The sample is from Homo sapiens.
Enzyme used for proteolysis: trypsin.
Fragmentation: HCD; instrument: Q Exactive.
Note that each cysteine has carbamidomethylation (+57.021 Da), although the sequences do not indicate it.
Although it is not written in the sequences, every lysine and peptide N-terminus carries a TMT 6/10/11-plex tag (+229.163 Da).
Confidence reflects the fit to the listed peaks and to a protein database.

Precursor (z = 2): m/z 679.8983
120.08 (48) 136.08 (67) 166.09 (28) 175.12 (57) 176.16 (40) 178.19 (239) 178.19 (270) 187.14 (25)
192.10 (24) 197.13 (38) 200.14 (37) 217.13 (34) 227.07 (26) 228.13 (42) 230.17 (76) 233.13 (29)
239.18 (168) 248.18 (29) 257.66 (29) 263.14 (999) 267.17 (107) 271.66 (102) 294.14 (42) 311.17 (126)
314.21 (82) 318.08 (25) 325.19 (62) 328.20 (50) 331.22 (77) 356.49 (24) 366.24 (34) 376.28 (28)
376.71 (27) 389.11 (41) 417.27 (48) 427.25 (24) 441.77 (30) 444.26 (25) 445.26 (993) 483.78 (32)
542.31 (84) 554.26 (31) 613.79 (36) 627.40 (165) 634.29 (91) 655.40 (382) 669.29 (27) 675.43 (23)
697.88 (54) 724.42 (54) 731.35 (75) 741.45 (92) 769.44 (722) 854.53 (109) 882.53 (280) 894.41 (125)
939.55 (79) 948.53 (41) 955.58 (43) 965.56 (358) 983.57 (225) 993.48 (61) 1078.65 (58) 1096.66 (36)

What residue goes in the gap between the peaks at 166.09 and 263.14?
They sit 97.05 apart, and that matches proline (P) (residue mass 97.05).

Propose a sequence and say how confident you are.
TNPLNITLPF (0.99)

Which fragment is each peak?
y2: 263.14
b2: 445.26
b5: 769.44
b4: 655.40
b7-H2O: 965.56
b6: 882.53
b7: 983.57
a4: 627.40
a6: 854.53
a5: 741.45
b3: 542.31
b1: 331.22
intact tag: 230.17
internal NPL: 325.19
b8-H2O: 1078.65
a2: 417.27
imm. F: 120.08
a7: 955.58
internal LN: 228.13
internal LN-CO: 200.14
b8: 1096.66
y1: 166.09
b2-H2O: 427.25

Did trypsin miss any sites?
Zero.

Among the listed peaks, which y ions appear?
y1 and y2.

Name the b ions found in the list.
b1, b2, b3, b4, b5, b6, b7 and b8.

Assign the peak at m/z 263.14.
What appears at m/z 263.14 is y2, namely the last 2 residues (PF), charge 1+.